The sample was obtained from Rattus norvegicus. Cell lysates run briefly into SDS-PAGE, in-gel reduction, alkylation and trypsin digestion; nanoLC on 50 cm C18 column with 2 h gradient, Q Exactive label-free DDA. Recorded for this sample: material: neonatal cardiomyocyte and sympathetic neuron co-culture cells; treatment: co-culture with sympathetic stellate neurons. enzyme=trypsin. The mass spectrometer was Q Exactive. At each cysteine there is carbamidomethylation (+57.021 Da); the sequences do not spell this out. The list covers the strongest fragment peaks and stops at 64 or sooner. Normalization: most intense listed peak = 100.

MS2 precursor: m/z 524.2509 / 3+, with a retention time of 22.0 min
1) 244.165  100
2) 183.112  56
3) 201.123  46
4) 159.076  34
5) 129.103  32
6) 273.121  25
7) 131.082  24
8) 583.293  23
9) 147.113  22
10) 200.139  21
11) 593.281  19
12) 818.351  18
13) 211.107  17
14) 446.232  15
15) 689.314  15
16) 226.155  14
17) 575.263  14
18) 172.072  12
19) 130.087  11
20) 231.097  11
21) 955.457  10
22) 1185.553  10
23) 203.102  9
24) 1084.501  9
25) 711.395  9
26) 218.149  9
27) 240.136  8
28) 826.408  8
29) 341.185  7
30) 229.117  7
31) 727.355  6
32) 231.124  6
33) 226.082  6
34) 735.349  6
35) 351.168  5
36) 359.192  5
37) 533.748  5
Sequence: TGNLTEEDKHNNAK
Estimated confidence: 99%
PTMs: none
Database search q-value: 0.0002
Protein: Plastin-3 (Pls3, Q63598)
Location: 574-587
Order not shown by the fragments: none
Peaks accounted for:
1) 244.165  100 (?)
2) 183.112  56 (?)
3) 201.123  46 (y2-NH3)
4) 159.076  34 (b2)
5) 129.103  32 (y1-H2O)
6) 273.121  25 (b3)
7) 131.082  24 (a2)
8) 583.293  23 (y5)
9) 147.113  22 (y1)
10) 200.139  21 (y2-H2O)
11) 593.281  19 (y10(2+))
12) 818.351  18 (?)
13) 211.107  17 (?)
14) 446.232  15 (y4)
15) 689.314  15 (?)
16) 226.155  14 (?)
17) 575.263  14 (?)
18) 172.072  12 (internal-GN)
19) 130.087  11 (y1-NH3)
20) 231.097  11 (internal-TE)
21) 955.457  10 (y8)
22) 1185.553  10 (y10)
23) 203.102  9 (internal-TE-CO)
24) 1084.501  9 (y9)
25) 711.395  9 (y6)
26) 218.149  9 (y2)
27) 240.136  8 (?)
28) 826.408  8 (y7)
29) 341.185  7 (?)
30) 229.117  7 (?)
31) 727.355  6 (?)
32) 231.124  6 (?)
33) 226.082  6 (?)
34) 735.349  6 (y13(2+))
35) 351.168  5 (?)
36) 359.192  5 (?)
37) 533.748  5 (y9-H2O(2+))